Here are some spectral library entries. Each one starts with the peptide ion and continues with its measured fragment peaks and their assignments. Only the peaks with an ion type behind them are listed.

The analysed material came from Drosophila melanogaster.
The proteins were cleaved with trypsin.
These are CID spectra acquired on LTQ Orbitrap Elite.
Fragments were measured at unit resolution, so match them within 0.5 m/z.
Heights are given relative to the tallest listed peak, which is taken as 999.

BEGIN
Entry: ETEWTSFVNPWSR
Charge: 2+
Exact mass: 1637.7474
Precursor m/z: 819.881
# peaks
{528.37, 129} "b4-H2O"
{545.37, 572} "y4"
{629.45, 169} "b5-H2O"
{642.41, 63} "y5-NH3"
{659.51, 999} "y5"
{660.52, 487} "y5 iso1"
{734.34, 46} "b6"
{758.60, 436} "y6"
{863.59, 69} "b7-H2O"
{905.65, 336} "y7"
{906.70, 193} "y7 iso1"
{974.70, 46} "y8-H2O"
{992.71, 419} "y8"
{993.71, 288} "y8 iso1"
{1093.65, 292} "y9"
{1279.79, 101} "y10"
END
Match confidence: very high, 99%

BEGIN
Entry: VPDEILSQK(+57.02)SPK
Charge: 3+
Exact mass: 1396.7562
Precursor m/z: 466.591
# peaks
{331.29, 21} "y3"
{366.45, 59} "y6++"
{427.80, 87} "y11-H2O+++"
{433.79, 999} "y11+++"
{516.38, 26} "y4"
{543.93, 62} "y9++"
{592.30, 26} "y10-H2O++"
{601.57, 318} "y10++"
{641.12, 89} "y11-H2O++"
{650.13, 894} "y11++"
{731.57, 45} "y6"
{732.58, 11} "y6 iso1"
END
Match confidence: high, 90%